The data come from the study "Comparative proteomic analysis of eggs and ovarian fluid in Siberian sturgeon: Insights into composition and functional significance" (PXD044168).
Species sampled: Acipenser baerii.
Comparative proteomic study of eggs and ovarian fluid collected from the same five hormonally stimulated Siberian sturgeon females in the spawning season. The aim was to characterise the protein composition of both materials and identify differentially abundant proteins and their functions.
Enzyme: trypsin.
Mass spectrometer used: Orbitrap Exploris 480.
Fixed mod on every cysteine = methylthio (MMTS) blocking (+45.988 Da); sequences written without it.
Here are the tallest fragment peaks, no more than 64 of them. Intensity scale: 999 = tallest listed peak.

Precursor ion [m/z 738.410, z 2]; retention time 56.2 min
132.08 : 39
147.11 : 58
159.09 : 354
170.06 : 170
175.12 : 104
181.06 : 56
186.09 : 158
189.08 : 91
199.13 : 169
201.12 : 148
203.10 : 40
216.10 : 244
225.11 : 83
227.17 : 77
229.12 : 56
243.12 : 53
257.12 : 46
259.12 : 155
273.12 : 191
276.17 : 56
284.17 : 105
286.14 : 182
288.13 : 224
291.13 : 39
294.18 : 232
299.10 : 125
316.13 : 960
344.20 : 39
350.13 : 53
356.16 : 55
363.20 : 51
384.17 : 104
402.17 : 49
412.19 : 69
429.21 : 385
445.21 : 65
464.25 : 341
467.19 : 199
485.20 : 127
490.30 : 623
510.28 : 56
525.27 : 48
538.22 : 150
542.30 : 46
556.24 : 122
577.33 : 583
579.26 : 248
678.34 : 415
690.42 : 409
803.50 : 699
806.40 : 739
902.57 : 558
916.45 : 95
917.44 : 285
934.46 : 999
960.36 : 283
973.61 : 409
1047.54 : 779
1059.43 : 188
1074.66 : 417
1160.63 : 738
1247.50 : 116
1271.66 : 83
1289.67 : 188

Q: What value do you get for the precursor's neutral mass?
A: 1474.805 Da, i.e. (m/z − 1.00728) × 2.

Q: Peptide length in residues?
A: The peptide is 14 residues long.

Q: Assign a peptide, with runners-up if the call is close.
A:
1. ESGQTAVLISPVFK (confidence 99%)

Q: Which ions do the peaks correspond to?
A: 147.11 y1, 273.12 int SGQ, 294.18 y2, 344.20 int PVF, 485.20 b5-H2O, 490.30 y4, 556.24 b6-H2O, 577.33 y5, 690.42 y6, 803.50 y7, 902.57 y8, 973.61 y9, 1074.66 y10
Likely co-fragmented peptide: WELLQQVDTSTR, charge 2, m/z 738.38; its peaks: 175.12 y1, 276.17 y2, 316.13 b2, 363.20 y3, 429.21 b3, 464.25 y4, 542.30 b4, 678.34 y6, 806.40 y7, 934.46 y8, 1047.54 y9, 1160.63 y10, 1289.67 y11